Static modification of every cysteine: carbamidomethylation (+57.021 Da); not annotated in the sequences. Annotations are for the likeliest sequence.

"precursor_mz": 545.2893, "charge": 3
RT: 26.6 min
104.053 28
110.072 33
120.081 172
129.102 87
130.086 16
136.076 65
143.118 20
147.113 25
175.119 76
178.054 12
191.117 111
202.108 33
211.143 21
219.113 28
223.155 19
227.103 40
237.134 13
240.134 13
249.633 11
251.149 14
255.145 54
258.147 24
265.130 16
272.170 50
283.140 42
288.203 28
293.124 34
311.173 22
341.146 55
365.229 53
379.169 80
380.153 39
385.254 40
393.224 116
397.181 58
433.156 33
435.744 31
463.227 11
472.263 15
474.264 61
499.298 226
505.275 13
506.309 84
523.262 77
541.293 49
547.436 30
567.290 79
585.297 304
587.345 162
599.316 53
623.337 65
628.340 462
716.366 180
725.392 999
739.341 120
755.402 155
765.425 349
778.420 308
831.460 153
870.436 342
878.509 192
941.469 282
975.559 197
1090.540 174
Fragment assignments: 175.119 = y1 +R | 272.170 = y2 +P | 385.254 = y3 +I | 499.298 = y4 +N | 628.340 = y5 +E | 725.392 = y6 +P | 393.224 = b4 | 506.309 = b5 +I | 778.420 = b9 | 255.145 = y2-17 | 129.102 = a2 | 365.229 = a4 | 341.146 = internal PEN | 104.053 = immonium M | 110.072 = immonium H
Peptide: GVVHITGGGMPENIPR
ID confidence: 0.99
Runners-up: none
Mods: none
Formula: C70H116N22O21S
Mass error: +3.3 ppm
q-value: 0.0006
Taxon: Chlamydomonas reinhardtii
Precursor neutral mass: 1632.846 Da

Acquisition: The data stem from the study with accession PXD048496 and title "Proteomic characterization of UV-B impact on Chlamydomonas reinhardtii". In terms of species, the sample is from Chlamydomonas reinhardtii. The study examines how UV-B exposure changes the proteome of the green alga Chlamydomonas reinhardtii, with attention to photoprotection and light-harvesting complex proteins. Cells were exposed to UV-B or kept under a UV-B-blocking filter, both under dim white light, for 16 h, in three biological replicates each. Experimental condition: material: cells, membrane-enriched pellet; treatment: UV-B; time: 16 h; medium: High Salt Medium. Proteolysis: trypsin. Which instrument? Q Exactive HF.